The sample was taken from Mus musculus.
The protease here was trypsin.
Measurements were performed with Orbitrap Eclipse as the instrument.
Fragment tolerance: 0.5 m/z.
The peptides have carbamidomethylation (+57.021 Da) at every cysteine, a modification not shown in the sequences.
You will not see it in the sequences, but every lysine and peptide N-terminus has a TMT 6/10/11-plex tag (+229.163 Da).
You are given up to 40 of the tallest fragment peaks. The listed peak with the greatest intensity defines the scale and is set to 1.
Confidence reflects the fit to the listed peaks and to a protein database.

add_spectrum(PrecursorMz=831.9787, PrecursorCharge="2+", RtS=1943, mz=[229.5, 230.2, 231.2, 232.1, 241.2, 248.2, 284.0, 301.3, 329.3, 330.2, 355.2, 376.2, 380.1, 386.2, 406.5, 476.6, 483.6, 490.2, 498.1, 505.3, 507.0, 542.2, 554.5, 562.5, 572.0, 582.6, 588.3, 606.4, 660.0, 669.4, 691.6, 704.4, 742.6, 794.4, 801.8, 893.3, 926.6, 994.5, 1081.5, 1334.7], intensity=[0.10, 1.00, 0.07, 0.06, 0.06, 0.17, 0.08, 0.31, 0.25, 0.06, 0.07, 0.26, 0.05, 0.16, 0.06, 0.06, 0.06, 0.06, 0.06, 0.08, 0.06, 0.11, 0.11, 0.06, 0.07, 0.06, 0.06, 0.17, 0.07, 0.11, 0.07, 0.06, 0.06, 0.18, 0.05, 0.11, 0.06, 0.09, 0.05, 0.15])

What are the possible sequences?
1) VGPVSTVGMTEK, firm

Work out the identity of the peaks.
{"301.3": "a1", "329.3": "b1", "376.2": "y1", "386.2": "b2", "498.1": "y7 2+", "505.3": "y2", "554.5": "a4", "588.3": "y3-H2O", "606.4": "y3", "669.4": "b5", "794.4": "y5", "893.3": "y6", "926.6": "b8", "994.5": "y7", "1081.5": "y8", "1334.7": "y11"}

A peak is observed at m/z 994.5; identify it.
m/z 994.5 is y7: the last 7 residues (TVGMTEK), charge 1+.

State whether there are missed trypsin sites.
There are none.